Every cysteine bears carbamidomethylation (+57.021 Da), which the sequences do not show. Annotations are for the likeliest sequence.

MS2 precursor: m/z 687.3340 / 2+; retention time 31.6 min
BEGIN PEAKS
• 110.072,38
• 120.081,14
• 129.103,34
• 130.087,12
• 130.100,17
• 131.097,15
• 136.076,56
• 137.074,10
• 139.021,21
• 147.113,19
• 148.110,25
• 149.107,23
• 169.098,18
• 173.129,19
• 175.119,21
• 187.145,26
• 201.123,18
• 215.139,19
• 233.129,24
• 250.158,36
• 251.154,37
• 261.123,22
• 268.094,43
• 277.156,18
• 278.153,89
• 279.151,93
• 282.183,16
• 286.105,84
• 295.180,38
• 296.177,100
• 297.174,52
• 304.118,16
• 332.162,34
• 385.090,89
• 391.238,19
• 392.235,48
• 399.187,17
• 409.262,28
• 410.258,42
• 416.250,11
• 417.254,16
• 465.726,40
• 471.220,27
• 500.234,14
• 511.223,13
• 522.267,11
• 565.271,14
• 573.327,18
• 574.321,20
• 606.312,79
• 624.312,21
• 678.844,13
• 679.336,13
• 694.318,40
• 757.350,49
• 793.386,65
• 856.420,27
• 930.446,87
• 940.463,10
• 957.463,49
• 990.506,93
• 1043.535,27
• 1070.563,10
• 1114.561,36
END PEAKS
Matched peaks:
110.072,imm. H
286.105,b3-H2O
304.118,b3
399.187,b4-H2O
471.220,y4
500.234,b5-H2O
757.350,y7
856.420,y8
957.463,y9
1070.563,y10
Top hit: DSTITVGTQHSLD
How sure: 90%
Elemental formula: C56H92N16O24; Calculated monoisotopic mass: 1372.6470 Da; Mass error: +4.7 ppm; Intensity explained: 15%; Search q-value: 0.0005; Specificity: one end was not made by the enzyme

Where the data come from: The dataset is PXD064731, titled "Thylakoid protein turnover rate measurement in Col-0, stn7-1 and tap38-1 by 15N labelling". The sample was sourced from Arabidopsis thaliana. Recorded for this sample: strain: Col-0; genotype: wild type; treatment: 15N metabolic labelling. Proteolysis: trypsin. Setup: Orbitrap Exploris 240, HCD.